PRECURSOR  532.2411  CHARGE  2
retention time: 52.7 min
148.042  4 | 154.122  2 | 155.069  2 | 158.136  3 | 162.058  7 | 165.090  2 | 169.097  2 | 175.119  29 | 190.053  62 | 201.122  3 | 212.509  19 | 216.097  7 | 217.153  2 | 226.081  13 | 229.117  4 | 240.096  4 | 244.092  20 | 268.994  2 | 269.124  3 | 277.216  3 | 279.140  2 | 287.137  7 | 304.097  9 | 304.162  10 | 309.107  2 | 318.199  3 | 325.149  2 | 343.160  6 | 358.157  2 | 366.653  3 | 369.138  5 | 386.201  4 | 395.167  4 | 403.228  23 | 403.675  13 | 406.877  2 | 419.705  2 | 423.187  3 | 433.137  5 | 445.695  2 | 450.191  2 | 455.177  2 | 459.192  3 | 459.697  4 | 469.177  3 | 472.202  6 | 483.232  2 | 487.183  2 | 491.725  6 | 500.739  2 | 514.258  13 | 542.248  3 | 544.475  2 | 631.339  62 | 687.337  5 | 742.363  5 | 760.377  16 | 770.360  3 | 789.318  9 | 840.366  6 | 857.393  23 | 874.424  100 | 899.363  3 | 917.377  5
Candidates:
1) [+42.0106]-M[+15.9949]NEVEVER (confidence 0.99)
Modified residues: acetylation on the N-terminus and oxidation on M1 | Elemental formula: C42H70N12O18S | Calculated monoisotopic mass: 1062.4652 Da | Explained intensity: 76% | Bond coverage: 6 of 7 | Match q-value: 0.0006 | From protein: Uncharacterized protein (CHLRE_17g734500v5, A8IW47) | Protein's organism: Chlamydomonas reinhardtii | Order not fixed by the main ion series: V4-E5
Fragment ions:
a1 162.06
y1 175.12
b1 190.05
int(EV-28) 201.12
int(NE-28) 216.10
int(NE-18) 226.08
int(EV) 229.12
b2-64 240.10
int(NE) 244.09
y2-17 287.14
b2 304.10
y2 304.16
int(NEV-18) 325.15
int(NEV) 343.16
int(EVE) 358.16
b3-64 369.14
y3-17 386.20
y3 403.23
b3 433.14
int(NEVE) 472.20
y4-18 514.26
y5 631.34
y6-18 742.36
y6 760.38
y7-17 857.39
y7 874.42

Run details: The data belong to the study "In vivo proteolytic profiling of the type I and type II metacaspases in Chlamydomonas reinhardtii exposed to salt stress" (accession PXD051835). The sample originates from Chlamydomonas reinhardtii. Digestion enzyme: trypsin. Instrument = Q Exactive HF.